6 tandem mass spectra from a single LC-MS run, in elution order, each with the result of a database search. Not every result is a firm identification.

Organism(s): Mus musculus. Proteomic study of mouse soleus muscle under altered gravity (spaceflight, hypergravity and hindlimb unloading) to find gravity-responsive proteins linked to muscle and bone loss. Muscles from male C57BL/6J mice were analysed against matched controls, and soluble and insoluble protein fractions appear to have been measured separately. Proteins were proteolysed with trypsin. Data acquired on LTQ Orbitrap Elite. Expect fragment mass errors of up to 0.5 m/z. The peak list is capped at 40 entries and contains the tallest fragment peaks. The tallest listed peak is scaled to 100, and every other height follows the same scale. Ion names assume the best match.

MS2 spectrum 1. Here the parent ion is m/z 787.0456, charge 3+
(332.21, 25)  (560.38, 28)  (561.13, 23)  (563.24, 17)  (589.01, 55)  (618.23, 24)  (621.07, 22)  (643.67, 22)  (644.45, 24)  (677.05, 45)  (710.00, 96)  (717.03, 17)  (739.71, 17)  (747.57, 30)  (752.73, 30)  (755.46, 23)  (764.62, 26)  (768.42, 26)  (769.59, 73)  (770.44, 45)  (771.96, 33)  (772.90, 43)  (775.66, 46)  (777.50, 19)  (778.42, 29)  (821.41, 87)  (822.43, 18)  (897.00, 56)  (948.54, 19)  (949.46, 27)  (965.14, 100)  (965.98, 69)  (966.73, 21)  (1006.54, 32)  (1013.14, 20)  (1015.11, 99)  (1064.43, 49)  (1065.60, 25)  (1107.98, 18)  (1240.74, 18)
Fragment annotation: -
Peptide: not identified
Observed mass: 2358.115 Da

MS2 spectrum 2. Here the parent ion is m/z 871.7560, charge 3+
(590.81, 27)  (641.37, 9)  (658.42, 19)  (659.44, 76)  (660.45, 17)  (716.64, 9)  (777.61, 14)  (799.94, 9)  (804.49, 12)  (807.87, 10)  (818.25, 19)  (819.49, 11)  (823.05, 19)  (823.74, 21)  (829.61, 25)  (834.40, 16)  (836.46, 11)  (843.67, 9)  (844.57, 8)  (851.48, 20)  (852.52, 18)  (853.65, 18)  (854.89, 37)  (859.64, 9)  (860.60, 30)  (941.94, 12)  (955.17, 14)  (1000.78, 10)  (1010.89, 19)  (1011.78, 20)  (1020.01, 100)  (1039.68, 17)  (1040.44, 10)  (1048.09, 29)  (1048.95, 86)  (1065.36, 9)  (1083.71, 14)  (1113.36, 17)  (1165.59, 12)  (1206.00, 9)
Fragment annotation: 851.48 is y(7) | 1048.09 is y(17)(2+) | 1165.59 is b(9) | 834.40 is y(7)-17 or y(20)(3+)
Peptide: LNYKPQEEYPDLSK(cam)HNNHMAK
Est. probability: 0.10
Other contenders: LNYKPQEEYPD(cam)LSKHNNHMAK, 0.05; LNYKPQE(cam)EYPDLSKHNNHMAK, 0.05; LNYKPQEE(cam)YPDLSKHNNHMAK, 0.05
The site of the modification is ambiguous.
Observed mass: 2612.246 Da

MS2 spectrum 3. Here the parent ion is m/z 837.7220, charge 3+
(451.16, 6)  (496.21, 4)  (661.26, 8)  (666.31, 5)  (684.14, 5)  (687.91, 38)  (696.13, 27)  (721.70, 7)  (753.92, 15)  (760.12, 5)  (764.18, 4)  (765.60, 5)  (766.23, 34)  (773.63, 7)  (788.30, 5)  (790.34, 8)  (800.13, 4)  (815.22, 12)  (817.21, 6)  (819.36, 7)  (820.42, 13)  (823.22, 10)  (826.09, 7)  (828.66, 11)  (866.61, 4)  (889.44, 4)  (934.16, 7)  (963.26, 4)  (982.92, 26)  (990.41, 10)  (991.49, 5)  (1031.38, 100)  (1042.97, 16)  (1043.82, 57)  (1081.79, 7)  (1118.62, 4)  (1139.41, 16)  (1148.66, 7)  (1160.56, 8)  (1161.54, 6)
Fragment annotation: 934.16 is y(15)(2+) | 982.92 is y(16)(2+) | 1031.38 is y(17)(2+) | 687.91 is y(17)(3+) | 1081.79 is y(18)(2+) | 451.16 is b(4) | 826.09 is b(14)(2+) | 1139.41 is y(19)(2+) or b(19)(2+)
Peptide: SFDTPPPPMDEKH(cam)NYYTSISK
Est. probability: 0.10
Other contenders: SFDTPPPPMDEK(cam)HNYYTSISK, 0.10; SFDTPPPPM(cam)DEKHNYYTSISK, 0.10; SFDTPPPPMD(cam)EKHNYYTSISK, 0.05
The site of the modification is ambiguous.
Observed mass: 2510.144 Da

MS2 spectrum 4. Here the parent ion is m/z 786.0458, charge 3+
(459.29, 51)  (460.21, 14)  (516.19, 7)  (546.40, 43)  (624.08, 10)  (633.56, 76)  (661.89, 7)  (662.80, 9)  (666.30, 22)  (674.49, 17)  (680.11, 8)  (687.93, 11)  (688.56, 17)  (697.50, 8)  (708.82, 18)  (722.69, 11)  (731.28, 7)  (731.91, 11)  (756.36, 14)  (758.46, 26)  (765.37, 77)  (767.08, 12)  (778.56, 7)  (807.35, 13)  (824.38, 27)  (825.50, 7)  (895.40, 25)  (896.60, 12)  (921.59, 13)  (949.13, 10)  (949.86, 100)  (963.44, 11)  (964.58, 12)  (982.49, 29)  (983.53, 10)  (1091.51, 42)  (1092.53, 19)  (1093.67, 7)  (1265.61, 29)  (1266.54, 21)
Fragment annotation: 459.29 is y(5) | 824.38 is y(8) | 895.40 is y(9) | 982.49 is y(10) | 1265.61 is y(12) | 697.50 is y(13)(2+) | 666.30 is b(5) | 963.44 is b(8) | 1091.51 is b(9) | 546.40 is b(9)(2+) | 687.93 is b(11)(2+) | 731.28 is b(12)(2+) | 767.08 is b(13)(2+) | 949.86 is b(16)(2+) | 807.35 is y(8)-17 | 633.56 is y(12)(2+) or b(16)(3+) | 460.21 is y(5) iso1 | 825.50 is y(8) iso1 | 896.60 is y(9) iso1 | 983.53 is y(10) iso1 | 1266.54 is y(12) iso1
Peptide: (cam)-DIKHDPSLQPWSASYDPGSAK
Est. probability: 0.15
Other contenders: D(cam)IKHDPSLQPWSASYDPGSAK, 0.10
The site of the modification is ambiguous.
Observed mass: 2355.116 Da

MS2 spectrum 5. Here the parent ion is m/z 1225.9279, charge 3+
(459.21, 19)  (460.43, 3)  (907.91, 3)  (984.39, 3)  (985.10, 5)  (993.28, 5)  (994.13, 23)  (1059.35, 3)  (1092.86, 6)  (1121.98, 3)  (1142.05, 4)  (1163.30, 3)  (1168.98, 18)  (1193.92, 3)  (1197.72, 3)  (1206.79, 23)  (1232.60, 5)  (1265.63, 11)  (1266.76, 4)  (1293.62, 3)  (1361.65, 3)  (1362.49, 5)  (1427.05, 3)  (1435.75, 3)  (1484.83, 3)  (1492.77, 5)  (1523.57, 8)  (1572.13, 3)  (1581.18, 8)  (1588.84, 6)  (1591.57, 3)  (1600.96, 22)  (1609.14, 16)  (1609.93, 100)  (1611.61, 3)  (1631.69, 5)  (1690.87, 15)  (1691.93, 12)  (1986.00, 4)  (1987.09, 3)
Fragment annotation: 459.21 is y(5) | 1265.63 is y(12) | 1690.87 is y(16) | 1092.86 is y(20)(2+) | 1361.65 is y(24)(2+) | 1631.69 is y(29)(2+) | 1168.98 is y(31)(3+) | 1492.77 is b(13) | 1986.00 is b(17) | 1427.05 is b(25)(2+) | 1609.14 is b(28)(2+) | 1588.84 is b(14)-17 | 1266.76 is y(12) iso1 | 1691.93 is y(16) iso1 | 1987.09 is b(17) iso1
Peptide: GDNQSPIELHTK(cam)DIKHDPSLQPWSASYDPGSAK
Est. probability: 0.10
Other contenders: GDNQSPIELH(cam)TKDIKHDPSLQPWSASYDPGSAK, 0.05; GDNQSPIELHTKD(cam)IKHDPSLQPWSASYDPGSAK, 0.05; GDNQSPIELHTKDIKH(cam)DPSLQPWSASYDPGSAK, 0.05
The site of the modification is ambiguous.
Observed mass: 3674.762 Da

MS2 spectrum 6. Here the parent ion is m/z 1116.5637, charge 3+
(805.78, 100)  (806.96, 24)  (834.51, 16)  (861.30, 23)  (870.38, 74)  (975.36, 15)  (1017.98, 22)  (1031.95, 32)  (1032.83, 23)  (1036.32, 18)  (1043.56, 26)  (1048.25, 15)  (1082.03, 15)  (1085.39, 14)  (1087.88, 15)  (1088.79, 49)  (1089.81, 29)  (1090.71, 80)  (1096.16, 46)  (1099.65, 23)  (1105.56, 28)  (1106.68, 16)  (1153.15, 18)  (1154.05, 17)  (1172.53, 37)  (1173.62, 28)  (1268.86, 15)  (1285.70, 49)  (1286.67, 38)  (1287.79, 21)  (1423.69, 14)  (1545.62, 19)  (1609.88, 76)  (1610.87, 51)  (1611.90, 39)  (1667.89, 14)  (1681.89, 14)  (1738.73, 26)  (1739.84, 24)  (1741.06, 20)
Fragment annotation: 1043.56 is y(9) | 1172.53 is y(10) | 1285.70 is y(11) | 1609.88 is y(14) | 805.78 is y(14)(2+) | 1036.32 is y(19)(2+) | 1105.56 is b(10) | 1667.89 is b(16) | 834.51 is b(16)(2+) | 1738.73 is b(17) | 870.38 is b(17)(2+) | 975.36 is b(19)(2+) | 1031.95 is b(20)(2+) | 1088.79 is b(21)(2+) | 1153.15 is b(22)(2+) | 1423.69 is b(27)(2+) | 1106.68 is b(10) iso1 | 1173.62 is y(10) iso1 | 1286.67 is y(11) iso1 | 1610.87 is y(14) iso1 | 1739.84 is b(17) iso1
Peptide: AKYGK(cam)DATNVGDEGGFAPNILENNEALELLK
Est. probability: 0.10
Other contenders: AK(cam)YGKDATNVGDEGGFAPNILENNEALELLK, 0.10; (cam)-AKYGKDATNVGDEGGFAPNILENNEALELLK, 0.05; AKYGKD(cam)ATNVGDEGGFAPNILENNEALELLK, 0.05
The site of the modification is ambiguous.
Observed mass: 3346.669 Da